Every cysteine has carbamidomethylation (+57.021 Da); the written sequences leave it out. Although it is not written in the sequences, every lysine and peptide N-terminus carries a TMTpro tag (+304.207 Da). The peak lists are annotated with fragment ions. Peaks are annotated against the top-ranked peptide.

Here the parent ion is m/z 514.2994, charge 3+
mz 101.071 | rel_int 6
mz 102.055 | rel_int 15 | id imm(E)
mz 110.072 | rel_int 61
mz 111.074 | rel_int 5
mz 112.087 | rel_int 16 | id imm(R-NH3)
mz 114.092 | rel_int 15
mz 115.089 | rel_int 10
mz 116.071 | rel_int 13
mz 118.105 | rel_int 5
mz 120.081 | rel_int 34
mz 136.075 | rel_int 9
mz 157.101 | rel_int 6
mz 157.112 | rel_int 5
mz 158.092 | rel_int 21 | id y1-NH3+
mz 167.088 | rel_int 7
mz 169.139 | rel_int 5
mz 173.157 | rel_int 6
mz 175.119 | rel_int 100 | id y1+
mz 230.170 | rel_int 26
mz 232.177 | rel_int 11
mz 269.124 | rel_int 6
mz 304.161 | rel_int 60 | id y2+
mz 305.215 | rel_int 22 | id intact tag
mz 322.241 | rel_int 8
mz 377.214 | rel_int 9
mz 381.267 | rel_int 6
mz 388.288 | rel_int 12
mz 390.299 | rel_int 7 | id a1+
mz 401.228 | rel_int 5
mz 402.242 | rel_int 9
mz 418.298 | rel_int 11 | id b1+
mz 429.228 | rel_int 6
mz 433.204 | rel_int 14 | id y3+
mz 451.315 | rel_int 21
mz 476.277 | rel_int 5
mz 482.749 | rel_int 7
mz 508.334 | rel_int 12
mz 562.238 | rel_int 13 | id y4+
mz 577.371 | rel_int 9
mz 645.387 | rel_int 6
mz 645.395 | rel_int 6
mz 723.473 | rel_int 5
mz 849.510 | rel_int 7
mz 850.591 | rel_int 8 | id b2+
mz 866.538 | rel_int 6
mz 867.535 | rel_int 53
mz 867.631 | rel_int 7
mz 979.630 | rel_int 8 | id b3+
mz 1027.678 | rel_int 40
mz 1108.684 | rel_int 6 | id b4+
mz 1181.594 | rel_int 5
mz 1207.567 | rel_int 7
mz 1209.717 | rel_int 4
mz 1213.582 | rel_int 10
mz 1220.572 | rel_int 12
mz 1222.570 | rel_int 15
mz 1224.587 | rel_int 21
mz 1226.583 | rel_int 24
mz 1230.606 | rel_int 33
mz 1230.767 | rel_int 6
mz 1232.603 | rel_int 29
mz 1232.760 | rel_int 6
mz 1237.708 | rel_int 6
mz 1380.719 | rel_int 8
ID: LKEEEER 85% / IKEEEER 15%
Elemental formula: C54[13C]14H115N13[15N]4O22; Theoretical neutral mass: 1539.8754 Da; Intensity explained: 31%; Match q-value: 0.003; Order taken from the database: none

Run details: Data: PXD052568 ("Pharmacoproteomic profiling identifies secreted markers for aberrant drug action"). The biological source of the sample is Homo sapiens. Recorded for this sample: strain: HepaRG. The proteins were cleaved with trypsin.